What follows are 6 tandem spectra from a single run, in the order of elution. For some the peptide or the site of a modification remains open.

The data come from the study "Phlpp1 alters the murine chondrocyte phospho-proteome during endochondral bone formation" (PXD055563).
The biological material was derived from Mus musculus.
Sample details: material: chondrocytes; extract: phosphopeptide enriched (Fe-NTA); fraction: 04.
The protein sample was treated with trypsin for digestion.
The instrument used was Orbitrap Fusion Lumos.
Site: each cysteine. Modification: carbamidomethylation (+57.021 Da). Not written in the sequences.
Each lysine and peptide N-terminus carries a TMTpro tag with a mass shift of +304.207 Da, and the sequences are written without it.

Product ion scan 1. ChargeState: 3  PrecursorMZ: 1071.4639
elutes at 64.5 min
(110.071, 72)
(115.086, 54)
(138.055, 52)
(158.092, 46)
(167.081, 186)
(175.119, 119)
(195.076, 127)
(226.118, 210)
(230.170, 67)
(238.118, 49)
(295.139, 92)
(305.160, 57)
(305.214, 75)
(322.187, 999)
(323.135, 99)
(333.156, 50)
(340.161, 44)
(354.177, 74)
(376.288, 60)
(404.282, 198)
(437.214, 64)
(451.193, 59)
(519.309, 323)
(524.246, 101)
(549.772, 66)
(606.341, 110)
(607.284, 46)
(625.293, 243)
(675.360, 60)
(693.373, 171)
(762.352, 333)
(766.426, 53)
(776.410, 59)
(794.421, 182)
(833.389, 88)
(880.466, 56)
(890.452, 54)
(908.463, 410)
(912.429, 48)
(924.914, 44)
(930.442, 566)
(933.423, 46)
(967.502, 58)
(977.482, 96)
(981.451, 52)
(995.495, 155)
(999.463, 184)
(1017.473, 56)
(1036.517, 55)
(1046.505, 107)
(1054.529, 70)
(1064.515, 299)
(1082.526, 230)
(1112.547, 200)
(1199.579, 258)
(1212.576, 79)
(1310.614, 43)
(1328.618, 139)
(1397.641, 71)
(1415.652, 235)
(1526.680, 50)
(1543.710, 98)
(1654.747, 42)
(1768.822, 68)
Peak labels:
mz,ion
175.119,y1
322.187,y2
437.214,y3
524.246,y4
625.293,y5
762.352,y6
833.389,y7
930.442,y8
404.282,b1
519.309,b2
606.341,b3
693.373,b4
794.421,b5
908.463,b6
995.495,b7
1082.526,b8
158.092,y1-NH3
305.160,y2-NH3
607.284,y5-H2O
912.429,y8-H2O
999.463,y9-H3PO4
1112.547,y10-H3PO4
1199.579,y11-H3PO4
1328.618,y12-H3PO4
1415.652,y13-H3PO4
1543.710,y14-H3PO4
1768.822,y16-H3PO4
675.360,b4-H2O
776.410,b5-H2O
890.452,b6-H2O
977.482,b7-H2O
1064.515,b8-H2O
376.288,a1
766.426,a5
880.466,a6
967.502,a7
1054.529,a8
226.118,int. PQ
354.177,int. PQQ
110.071,immonium H
305.214,intact tag
Matches:
* VDSSTNSSPS(+79.97)PQQSESLS(+79.97)PAHTSDFR (very likely)
From protein: B-cell CLL/lymphoma 7 protein family member B (Bcl7b, Q921K9); Protein's organism: Mus musculus; Order not fixed by the main ion series: P9-S18

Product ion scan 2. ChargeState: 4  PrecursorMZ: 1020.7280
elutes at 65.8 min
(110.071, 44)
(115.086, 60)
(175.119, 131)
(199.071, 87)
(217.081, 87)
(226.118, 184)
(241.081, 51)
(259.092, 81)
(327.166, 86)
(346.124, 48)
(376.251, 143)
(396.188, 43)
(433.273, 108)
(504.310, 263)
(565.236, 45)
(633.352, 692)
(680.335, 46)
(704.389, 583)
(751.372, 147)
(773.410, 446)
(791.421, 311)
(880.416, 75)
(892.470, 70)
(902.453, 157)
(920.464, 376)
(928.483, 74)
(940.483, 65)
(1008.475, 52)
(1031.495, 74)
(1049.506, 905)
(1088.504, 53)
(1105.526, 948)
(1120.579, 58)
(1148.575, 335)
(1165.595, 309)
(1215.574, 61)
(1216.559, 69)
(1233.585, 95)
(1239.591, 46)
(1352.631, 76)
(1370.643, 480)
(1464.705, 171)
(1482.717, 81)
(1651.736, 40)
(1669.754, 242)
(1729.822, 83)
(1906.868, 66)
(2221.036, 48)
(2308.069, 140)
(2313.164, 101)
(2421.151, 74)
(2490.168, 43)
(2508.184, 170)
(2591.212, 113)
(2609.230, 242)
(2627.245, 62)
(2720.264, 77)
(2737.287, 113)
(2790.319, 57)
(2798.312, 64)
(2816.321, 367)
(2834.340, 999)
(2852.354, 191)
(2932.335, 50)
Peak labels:
mz,ion
175.119,y1
226.118,y3++
680.335,y5
751.372,y6
880.416,y7
1008.475,y8
1105.526,y9
1233.585,y10
1370.643,y11
1669.754,y14
2932.335,y26
376.251,b1
433.273,b2
504.310,b3
633.352,b4
704.389,b5
791.421,b6
920.464,b7
1049.506,b8
1148.575,b9
2508.184,b22
1088.504,y9-NH3
1215.574,y10-H2O
1352.631,y11-H2O
1651.736,y14-H2O
1906.868,y17-H3PO4
2221.036,y20-H3PO4
2308.069,y21-H3PO4
2421.151,y22-H3PO4
2609.230,y24-H3PO4
2737.287,y25-H3PO4
2834.340,y26-H3PO4
773.410,b6-H2O
902.453,b7-H2O
1031.495,b8-H2O
2313.164,b21-H3PO4
2490.168,b22-H2O
892.470,a7
1120.579,a9
199.071,int. SE-H2O
217.081,int. SE
241.081,int. EE-H2O
259.092,int. EE
327.166,int. PQT
346.124,int. SEE
565.236,int. PSDHQ
110.071,immonium H
Matches:
* AGAEASEEVPQTSLSSARPGT(+79.97)PSDHQPQEATQFER (likely)
* AGAEASEEVPQTSLSS(+79.97)ARPGTPSDHQPQEATQFER (long shot)
* AGAEASEEVPQTSLS(+79.97)SARPGTPSDHQPQEATQFER (long shot)
From protein: GRB10-interacting GYF protein 2 (Gigyf2, Q6Y7W8); Protein's organism: Mus musculus

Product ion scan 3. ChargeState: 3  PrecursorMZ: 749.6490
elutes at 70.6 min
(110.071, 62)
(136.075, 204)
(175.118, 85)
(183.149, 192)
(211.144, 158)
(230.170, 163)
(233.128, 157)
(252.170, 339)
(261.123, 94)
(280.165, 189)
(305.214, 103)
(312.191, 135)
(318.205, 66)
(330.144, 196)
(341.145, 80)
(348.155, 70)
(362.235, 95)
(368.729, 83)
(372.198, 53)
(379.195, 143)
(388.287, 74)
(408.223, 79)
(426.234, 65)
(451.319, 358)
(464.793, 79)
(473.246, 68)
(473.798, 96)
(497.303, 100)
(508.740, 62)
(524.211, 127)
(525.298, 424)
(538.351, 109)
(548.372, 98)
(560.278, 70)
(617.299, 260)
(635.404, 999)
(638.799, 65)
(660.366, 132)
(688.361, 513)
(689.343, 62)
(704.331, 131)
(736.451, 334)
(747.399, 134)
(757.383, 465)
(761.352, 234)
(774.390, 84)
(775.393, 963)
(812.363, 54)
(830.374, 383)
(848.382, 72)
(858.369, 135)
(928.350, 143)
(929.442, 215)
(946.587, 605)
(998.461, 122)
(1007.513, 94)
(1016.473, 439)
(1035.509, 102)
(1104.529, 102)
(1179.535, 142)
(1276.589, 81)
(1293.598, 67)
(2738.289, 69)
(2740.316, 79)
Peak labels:
mz,ion
175.118,y1
362.235,b1
525.298,b2
688.361,b3
775.393,b4
1035.509,b6
372.198,y4-H3PO4
473.246,y5-H3PO4
560.278,y6-H3PO4
617.299,y7-H3PO4
704.331,y8-H3PO4
761.352,y9-H3PO4
848.382,y10-H3PO4
928.350,y10-H2O
757.383,b4-H2O
1104.529,b7-H3PO4
497.303,a2
660.366,a3
747.399,a4
1007.513,a6
330.144,int. YSP-H2O
348.155,int. YSP
136.075,immonium Y
305.214,intact tag
Matches:
* GYYSPYS(+79.97)VSGSGSTAGS(+79.97)R (toss-up)
* GYYSPYSVS(+79.97)GSGSTAGS(+79.97)R (long shot)
* GYYSPYS(+79.97)VSGSGST(+79.97)AGSR (long shot)
From protein: Plectin (Plec, Q9QXS1); Protein's organism: Mus musculus

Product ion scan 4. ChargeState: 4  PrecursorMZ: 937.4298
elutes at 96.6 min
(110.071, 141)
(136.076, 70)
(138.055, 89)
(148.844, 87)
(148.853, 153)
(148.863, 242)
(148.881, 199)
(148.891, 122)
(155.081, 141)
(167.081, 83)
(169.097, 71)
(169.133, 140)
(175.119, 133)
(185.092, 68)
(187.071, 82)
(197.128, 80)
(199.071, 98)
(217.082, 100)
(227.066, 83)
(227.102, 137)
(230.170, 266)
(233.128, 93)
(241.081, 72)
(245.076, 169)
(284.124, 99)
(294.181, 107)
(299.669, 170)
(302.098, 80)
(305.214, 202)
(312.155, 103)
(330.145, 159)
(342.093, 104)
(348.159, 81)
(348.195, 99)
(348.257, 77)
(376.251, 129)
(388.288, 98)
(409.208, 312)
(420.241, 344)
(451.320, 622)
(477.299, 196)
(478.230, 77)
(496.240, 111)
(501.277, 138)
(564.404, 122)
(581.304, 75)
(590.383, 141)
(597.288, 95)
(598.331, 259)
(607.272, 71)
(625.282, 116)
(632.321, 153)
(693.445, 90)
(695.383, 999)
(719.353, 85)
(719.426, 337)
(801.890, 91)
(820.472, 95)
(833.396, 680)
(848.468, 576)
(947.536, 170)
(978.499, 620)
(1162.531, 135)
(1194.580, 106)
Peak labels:
mz,ion
175.119,y1
501.277,y5
598.331,y6
299.669,y6++
695.383,y7
348.195,y7++
978.499,y10
1194.580,y12
801.890,y16++
420.241,b1
632.321,b3
719.353,b4
833.396,b5
581.304,y6-NH3
1162.531,b8-H3PO4
284.124,int. EPG
294.181,int. PPV
312.155,int. PVD
409.208,int. PPVD
478.230,int. PGEPP
496.240,int. PPVDS
625.282,int. PPVDSE
136.076,immonium Y
305.214,intact tag
Matches:
* DPDSNPYS(+79.97)LLDTSEPEPPVDSEPGEPPPASAR (toss-up)
* DPDSNPY(+79.97)SLLDTSEPEPPVDSEPGEPPPASAR (long shot)
* DPDSNPYSLLDTS(+79.97)EPEPPVDSEPGEPPPASAR (long shot)
* DPDSNPYSLLDT(+79.97)SEPEPPVDSEPGEPPPASAR (long shot)
From protein: RNA-binding protein FXR2 (Fxr2, Q9WVR4); Protein's organism: Mus musculus

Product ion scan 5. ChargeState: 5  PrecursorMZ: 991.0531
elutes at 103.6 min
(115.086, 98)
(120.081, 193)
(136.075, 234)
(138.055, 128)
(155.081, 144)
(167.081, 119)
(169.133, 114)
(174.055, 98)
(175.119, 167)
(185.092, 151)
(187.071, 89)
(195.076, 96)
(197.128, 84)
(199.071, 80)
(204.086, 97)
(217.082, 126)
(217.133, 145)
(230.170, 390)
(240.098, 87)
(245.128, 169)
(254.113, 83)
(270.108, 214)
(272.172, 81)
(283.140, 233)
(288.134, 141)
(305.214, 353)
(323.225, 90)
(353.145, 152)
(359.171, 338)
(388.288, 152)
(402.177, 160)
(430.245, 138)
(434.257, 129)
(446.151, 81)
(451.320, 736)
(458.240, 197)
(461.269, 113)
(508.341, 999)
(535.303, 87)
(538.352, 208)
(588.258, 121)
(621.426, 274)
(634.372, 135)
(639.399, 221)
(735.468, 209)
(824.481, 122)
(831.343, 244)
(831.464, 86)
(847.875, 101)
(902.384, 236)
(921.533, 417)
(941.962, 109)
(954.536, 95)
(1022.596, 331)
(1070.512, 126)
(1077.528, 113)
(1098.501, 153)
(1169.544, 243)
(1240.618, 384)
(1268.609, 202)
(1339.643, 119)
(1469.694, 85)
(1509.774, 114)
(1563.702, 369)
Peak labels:
mz,ion
451.320,y1
538.352,y2
639.399,y3
824.481,y5
921.533,y6
461.269,y6++
588.258,b7++
831.343,b11++
831.464,b5-H3PO4
1077.528,b7-H3PO4
1563.702,b11-H3PO4
847.875,b12-H3PO4++
283.140,int. PGQ
359.171,int. PFN
446.151,int. SEND
458.240,int. PFNV
120.081,immonium F
136.075,immonium Y
305.214,intact tag
Matches:
* VRSS(+79.97)DMDQQDDMLSGMENSNVSENDIPFNVQYPGQTSK (long shot)
* VRS(+79.97)SDMDQQDDMLSGMENSNVSENDIPFNVQYPGQTSK (long shot)

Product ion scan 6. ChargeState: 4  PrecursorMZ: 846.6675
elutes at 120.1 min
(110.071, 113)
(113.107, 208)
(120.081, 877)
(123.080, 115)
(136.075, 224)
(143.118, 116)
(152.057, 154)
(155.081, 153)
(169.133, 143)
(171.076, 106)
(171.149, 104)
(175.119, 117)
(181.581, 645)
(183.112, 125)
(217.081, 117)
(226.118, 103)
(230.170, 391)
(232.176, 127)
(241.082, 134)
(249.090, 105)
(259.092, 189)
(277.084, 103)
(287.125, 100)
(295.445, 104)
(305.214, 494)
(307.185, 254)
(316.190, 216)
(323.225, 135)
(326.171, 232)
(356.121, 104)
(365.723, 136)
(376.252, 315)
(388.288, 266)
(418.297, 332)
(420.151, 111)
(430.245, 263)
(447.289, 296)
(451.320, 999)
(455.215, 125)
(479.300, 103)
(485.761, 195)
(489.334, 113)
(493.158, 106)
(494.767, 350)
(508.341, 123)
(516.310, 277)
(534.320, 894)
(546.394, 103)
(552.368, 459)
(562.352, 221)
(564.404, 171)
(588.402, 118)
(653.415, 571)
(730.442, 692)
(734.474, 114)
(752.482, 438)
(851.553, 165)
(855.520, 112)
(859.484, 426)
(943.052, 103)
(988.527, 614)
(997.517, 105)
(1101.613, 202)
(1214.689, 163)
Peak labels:
mz,ion
451.320,y1
552.368,y2
653.415,y3
752.482,y4
851.553,y5
376.252,b1
447.289,b2
534.320,b3
730.442,b5
859.484,b6
988.527,b7
1101.613,b8
1214.689,b9
734.474,y4-H2O
516.310,b3-H2O
241.082,int. EE-H2O
249.090,int. TM(+15.99)
259.092,int. EE
277.084,int. M(+15.99)E
326.171,int. PVE
455.215,int. PVEE
493.158,int. TM(+15.99)ED
305.214,intact tag
Matches:
* AASPVEELLTM(+15.99)EDEGNS(+79.97)DMLVVTTK (toss-up)
* AASPVEELLT(+79.97)MEDEGNSDM(+15.99)LVVTTK (long shot)
* AASPVEELLT(+79.97)M(+15.99)EDEGNSDMLVVTTK (long shot)
From protein: Tax1-binding protein 1 homolog (Tax1bp1, Q3UKC1); Protein's organism: Mus musculus